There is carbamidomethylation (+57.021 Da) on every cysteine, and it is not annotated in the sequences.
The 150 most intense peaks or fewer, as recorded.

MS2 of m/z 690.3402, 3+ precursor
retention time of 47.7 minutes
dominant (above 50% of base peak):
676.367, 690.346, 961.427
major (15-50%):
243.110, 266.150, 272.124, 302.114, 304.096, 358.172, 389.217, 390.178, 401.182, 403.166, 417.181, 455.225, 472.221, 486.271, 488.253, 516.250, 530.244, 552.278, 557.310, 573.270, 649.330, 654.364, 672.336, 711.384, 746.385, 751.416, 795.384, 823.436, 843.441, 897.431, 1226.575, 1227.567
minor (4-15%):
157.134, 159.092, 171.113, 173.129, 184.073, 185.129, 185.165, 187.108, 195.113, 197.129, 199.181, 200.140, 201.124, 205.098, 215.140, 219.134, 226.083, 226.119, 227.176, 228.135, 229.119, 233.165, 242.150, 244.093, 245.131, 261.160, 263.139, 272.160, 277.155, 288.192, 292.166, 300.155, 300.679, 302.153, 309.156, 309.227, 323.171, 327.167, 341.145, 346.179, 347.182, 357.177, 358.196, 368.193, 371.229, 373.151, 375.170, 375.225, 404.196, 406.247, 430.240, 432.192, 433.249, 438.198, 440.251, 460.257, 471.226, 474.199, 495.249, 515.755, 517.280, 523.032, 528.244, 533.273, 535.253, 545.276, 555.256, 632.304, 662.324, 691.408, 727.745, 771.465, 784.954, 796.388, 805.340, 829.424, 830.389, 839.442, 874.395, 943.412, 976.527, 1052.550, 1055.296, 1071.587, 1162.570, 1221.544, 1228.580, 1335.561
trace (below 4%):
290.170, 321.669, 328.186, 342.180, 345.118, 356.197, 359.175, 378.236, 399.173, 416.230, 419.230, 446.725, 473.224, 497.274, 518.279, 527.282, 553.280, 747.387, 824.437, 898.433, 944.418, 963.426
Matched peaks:
* 358.17 = y3+ +PQN
* 455.23 = y4+ +P
* 552.28 = y5+ +P
* 649.33 = y6+ +P
* 746.39 = y7+ +P
* 843.44 = y8+ +P
* 228.14 = b3+ +GVA
* 432.19 = b5+ +GM[Oxidation]
* 830.39 = b9+
* 961.43 = b10+ +M
* 1226.58 = b13+ +PPA
* 243.11 = y2-H2O+
* 244.09 = y2-NH3+
* 341.15 = y3-NH3+
* 438.20 = y4-NH3+
* 535.25 = y5-NH3+
* 632.30 = y6-NH3+
* 368.19 = b5-CH4SO+
* 897.43 = b10-CH4SO+
* 943.41 = b10-H2O+
* 1162.57 = b13-CH4SO+
* 200.14 = a3+
* 404.20 = a5+
* 266.15 = int(PPA)
* 292.17 = int(PPP)
* 302.15 = int(PFG)
* 323.17 = int(PPQ)
* 342.18 = int(PPF)
* 375.17 = int(VAGM[Oxidation])
* 389.22 = int(PPPP)
* 399.17 = int(GM[Oxidation]PP)
* 460.26 = int(PPAPP)
* 486.27 = int(PPPPP)
* 517.28 = int(PPPPQ)
* 530.24 = int(PPFGM)
* 557.31 = int(PPAPPP)
* 359.18 = y3+ isotope
* 518.28 = int(PPPPQ) isotope
* 553.28 = y5+ isotope
* 747.39 = y7+ isotope
* 898.43 = b10-CH4SO+ isotope
* 944.42 = b10-H2O+ isotope
Candidate sequences:
- GVAGM[Oxidation]PPFGMPPAPPPPPPQN, probability 0.98
Mods: oxidation on M5 | Molecular formula: C95H141N23O25S2 | Matched intensity: 38% | Bond coverage: 10 of 20 | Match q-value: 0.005 | Protein: Splicing factor 1 (SF1, Q15637) | Residues: 619-639 | Measured neutral mass: 2067.999 Da | Residues whose order the peaks leave open: G1-A3, G4-M5, P6-G9, P11-A13, P19-N21

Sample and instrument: The analysed material came from Homo sapiens. The study profiles MHC class I-presented peptides of human induced pluripotent stem cells to find pluripotency-associated peptides that could serve as shared tumor-specific antigens. Three iPSC lines were analysed either untreated or after interferon gamma treatment to raise MHC-I levels, each in two technical injections. Cell pellets lysed in detergent buffer, MHC-I complexes immunoprecipitated with W6/32 beads, acid-eluted, peptides desalted on C18 stage tips; nanoLC C18 (56 or 106 min gradient) on Q Exactive HF, positive mode, top-20 DDA. Digestion: none; peptides measured without protease treatment. MS instrument: Q Exactive HF.